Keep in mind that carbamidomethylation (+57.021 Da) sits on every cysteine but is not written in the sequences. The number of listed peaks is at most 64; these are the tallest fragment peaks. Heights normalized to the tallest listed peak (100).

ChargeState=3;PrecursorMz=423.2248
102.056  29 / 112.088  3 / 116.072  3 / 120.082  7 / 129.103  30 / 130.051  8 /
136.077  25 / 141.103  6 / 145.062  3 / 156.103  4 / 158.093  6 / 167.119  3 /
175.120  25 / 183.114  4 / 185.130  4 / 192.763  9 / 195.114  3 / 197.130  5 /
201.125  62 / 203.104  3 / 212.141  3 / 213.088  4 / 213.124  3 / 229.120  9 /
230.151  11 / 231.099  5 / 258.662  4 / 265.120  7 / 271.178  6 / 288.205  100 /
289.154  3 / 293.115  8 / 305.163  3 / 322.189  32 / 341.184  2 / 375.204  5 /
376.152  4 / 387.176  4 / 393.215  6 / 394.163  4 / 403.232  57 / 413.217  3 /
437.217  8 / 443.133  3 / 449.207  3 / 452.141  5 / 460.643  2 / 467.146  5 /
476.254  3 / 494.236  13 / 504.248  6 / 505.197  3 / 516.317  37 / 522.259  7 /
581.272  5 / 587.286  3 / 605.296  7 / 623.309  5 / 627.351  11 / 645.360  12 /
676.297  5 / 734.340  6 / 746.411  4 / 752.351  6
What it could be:
  TKYETELN[+0.9840]LR 99%
Mods: deamidation on N8 | Theoretical neutral mass: 1266.6456 Da | Precursor mass error: +5.5 ppm | Explained intensity: 72% | Backbone bonds with an ion: 8 of 9 | Protein: Keratin, type I cytoskeletal 14 (KRT14, P02533) | Position in protein: 202-211 | Protein's organism: Homo sapiens | Order not fixed by the main ion series: T1-K2
Fragment assignments:
102.056 → E immonium
112.088 → R-NH3 immonium
136.077 → Y immonium
158.093 → y1-NH3
175.120 → y1
201.125 → internal-LN[+0.9840]-CO
203.104 → internal-ET-CO
212.141 → b2-H2O
213.088 → internal-ET-H2O
213.124 → b2-NH3
229.120 → internal-LN[+0.9840]
230.151 → b2
231.099 → internal-ET
258.662 → y4++
265.120 → internal-YE-CO
271.178 → y2-NH3
288.205 → y2
293.115 → internal-YE
375.204 → b3-H2O
376.152 → internal-YET-H2O
393.215 → b3
394.163 → internal-YET
403.232 → y3
504.248 → b4-H2O
516.317 → y4
522.259 → b4
605.296 → b5-H2O
623.309 → b5
627.351 → y5-H2O
645.360 → y5
734.340 → b6-H2O
746.411 → y6
752.351 → b6

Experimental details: The sample analysed here came from Homo sapiens. Cleavage enzyme: trypsin. Precursor fragmentation: HCD.